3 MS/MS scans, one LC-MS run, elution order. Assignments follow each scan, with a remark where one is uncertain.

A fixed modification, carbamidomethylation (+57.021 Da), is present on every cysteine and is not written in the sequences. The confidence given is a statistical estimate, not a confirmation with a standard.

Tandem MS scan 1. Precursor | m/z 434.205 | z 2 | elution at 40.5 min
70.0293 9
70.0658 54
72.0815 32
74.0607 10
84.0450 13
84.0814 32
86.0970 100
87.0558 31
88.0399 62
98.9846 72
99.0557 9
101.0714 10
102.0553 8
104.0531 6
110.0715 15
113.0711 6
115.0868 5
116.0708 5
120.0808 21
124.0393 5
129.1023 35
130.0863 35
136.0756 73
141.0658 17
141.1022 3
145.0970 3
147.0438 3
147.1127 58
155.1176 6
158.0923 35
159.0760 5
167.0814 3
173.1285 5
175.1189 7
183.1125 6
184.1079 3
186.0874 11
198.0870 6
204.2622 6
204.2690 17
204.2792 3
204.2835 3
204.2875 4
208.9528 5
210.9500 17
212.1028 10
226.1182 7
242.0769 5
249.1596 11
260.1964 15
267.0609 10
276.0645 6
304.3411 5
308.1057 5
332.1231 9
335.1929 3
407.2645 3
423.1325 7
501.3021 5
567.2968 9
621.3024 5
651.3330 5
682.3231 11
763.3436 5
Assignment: NADCFIK, 0.85
Theoretical neutral mass: 866.3956 Da
Peaks accounted for:
imm. K-NH3	84.0814
imm. L/I	86.0970
a(1)+	87.0558
imm. D	88.0399
imm. F	120.0808
y(1)-H2O+	129.1023
y(1)-NH3+	130.0863
y(1)+	147.1127
a(2)+	158.0923
b(2)+	186.0874
y(2)+	260.1964
y(3)+	407.2645
int. DCF	423.1325
y(4)+	567.2968
y(5)+	682.3231

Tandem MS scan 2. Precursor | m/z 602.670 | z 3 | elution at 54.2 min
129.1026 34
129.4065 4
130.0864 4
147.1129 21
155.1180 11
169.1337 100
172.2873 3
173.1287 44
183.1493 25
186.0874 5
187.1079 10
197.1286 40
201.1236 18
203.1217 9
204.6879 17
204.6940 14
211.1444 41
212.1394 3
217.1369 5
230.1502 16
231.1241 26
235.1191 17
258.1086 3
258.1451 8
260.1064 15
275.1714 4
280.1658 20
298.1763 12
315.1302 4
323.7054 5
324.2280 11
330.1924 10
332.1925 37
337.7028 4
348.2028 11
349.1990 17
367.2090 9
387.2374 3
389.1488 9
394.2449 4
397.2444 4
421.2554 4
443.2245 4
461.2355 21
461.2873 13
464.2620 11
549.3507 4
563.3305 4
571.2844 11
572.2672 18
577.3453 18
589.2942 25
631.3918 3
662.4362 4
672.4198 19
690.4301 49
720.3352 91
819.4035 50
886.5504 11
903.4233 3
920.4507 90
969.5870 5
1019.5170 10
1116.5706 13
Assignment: unassigned

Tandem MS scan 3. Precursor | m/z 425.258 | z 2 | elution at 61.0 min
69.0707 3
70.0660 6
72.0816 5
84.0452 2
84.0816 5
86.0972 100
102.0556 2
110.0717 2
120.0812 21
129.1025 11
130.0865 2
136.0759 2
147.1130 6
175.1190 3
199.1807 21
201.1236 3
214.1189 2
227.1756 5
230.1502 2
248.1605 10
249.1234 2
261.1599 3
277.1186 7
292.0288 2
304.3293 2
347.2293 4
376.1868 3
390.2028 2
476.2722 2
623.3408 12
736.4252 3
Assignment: ILFEVTK, 0.98
Theoretical neutral mass: 848.5008 Da
Peaks accounted for:
imm. V	72.0816
imm. E-H2O	84.0452
imm. K-NH3	84.0816
imm. L/I	86.0972
imm. E	102.0556
imm. F	120.0812
y(1)-H2O+	129.1025
y(1)-NH3+	130.0865
y(1)+	147.1130
a(2)+	199.1807
int. VT	201.1236
b(2)+	227.1756
y(2)-H2O+	230.1502
y(2)+	248.1605
int. FE-CO	249.1234
int. LF	261.1599
int. FE	277.1186
y(3)+	347.2293
int. FEV	376.1868
int. LFE	390.2028
y(4)+	476.2722
y(5)+	623.3408
y(6)+	736.4252

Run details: Proteins were digested with trypsin. Measured on Q Exactive.